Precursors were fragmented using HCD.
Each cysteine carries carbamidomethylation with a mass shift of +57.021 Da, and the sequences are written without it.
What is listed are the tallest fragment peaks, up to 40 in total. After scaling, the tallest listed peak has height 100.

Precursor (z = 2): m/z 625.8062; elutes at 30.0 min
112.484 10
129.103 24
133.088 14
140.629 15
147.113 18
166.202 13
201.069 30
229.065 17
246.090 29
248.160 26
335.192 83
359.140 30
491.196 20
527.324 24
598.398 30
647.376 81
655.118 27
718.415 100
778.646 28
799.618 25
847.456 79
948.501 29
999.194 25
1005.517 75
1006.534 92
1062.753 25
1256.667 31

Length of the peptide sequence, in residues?
Length: 12 residues.

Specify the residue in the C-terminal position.
Residue: lysine (K).

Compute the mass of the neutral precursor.
1249.598 Da. Working: subtract the proton mass 1.00728 from the m/z, then multiply by 2.

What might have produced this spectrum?
MNGTEAAQLSTK (confidence 0.99)

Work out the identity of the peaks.
y7 = 718.415, y3 = 335.192, y6 = 647.376, y8 = 847.456, y10 = 1005.517, b2 = 246.090, y9 = 948.501, y2 = 248.160, y1-H2O = 129.103, y1 = 147.113, b2-NH3 = 229.065

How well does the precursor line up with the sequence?
The calculated m/z comes out at 625.8059, for an error of +0.5 ppm.

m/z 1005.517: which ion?
The signal at m/z 1005.517 corresponds to y10, namely the last 10 residues (GTEAAQLSTK), charge 1+.

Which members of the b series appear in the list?
b2.

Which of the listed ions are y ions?
y1, y2, y3, y6, y7, y8, y9 and y10.